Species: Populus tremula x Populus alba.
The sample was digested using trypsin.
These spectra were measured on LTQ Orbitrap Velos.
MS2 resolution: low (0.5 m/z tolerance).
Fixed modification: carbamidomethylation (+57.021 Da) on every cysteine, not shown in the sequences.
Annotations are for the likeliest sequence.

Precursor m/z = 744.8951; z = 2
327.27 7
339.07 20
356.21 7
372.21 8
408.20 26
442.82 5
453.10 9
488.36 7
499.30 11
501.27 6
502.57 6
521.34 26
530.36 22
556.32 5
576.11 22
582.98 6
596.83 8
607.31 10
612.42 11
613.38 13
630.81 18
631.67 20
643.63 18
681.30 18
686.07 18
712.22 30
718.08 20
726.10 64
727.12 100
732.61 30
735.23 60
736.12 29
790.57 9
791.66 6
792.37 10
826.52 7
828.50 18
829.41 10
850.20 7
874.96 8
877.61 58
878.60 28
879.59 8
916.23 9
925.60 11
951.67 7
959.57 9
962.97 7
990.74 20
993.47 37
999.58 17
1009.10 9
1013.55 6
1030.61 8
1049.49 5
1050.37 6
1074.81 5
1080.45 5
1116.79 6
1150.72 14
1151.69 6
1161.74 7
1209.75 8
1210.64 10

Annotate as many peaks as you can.
m/z 372.21: y3
m/z 530.36: y5
m/z 643.63: y6
m/z 790.57: y7
m/z 877.61: y8
m/z 990.74: y9
m/z 1150.72: y10
m/z 576.11: y10 2+
m/z 339.07: b3
m/z 499.30: b4
m/z 612.42: b5
m/z 959.57: b8
m/z 1030.61: b9
m/z 681.30: b6-H2O
m/z 828.50: b7-H2O
m/z 1013.55: b9-NH3
m/z 878.60: y8 isotope
m/z 1151.69: y10 isotope

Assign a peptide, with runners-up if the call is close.
  [Gln->pyro-Glu]-QVQCISFIASKPK (99%)

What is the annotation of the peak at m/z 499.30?
m/z 499.30 represents b4, namely the first 4 residues (QVQC), charge 1+.

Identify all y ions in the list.
y3, y5, y6, y7, y8, y9 and y10.

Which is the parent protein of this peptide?
Ribulose bisphosphate carboxylase small subunit, chloroplastic (RBCS, A0A4U5QEW8), residues 168 to 180; it is shared, with other genes numbering 1.

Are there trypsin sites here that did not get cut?
No missed cleavages.